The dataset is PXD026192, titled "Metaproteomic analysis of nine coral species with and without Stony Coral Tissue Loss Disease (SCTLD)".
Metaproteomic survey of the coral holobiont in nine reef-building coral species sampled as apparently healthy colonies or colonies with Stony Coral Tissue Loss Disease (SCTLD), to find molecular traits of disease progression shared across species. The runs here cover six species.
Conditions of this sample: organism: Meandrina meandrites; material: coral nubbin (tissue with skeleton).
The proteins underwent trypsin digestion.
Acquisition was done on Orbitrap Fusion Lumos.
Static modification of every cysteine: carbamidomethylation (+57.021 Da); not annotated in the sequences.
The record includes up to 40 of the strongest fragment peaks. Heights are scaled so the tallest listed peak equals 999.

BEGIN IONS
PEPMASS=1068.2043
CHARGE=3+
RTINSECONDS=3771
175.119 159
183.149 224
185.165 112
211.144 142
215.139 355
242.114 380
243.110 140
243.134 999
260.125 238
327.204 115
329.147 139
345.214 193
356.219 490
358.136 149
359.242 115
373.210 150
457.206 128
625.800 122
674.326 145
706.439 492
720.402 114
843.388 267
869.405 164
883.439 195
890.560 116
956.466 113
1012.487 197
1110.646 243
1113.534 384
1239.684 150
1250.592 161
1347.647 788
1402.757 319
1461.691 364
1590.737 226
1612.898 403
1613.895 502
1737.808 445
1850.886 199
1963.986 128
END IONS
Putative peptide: LELVNQDVQEALIFENPHTEYTMEALR (good, 90%)
Modifications: none
Calculated mass: 3201.5652 Da
Backbone bonds with an ion: 14 of 26
Termini: one end was not made by the enzyme
Peak annotations: {"175.119": "y1+", "215.139": "a2+", "243.110": "int NQ", "243.134": "b2+", "327.204": "int LVN", "329.147": "int QEA", "356.219": "b3+", "358.136": "int NQD", "359.242": "y3+", "457.206": "int VNQD", "625.800": "y10++", "674.326": "y11++", "869.405": "y14++", "883.439": "y7+", "1012.487": "y8+", "1113.534": "y9+", "1250.592": "y10+", "1347.647": "y11+", "1461.691": "y12+", "1590.737": "y13+", "1737.808": "y14+", "1850.886": "y15+", "1963.986": "y16+"}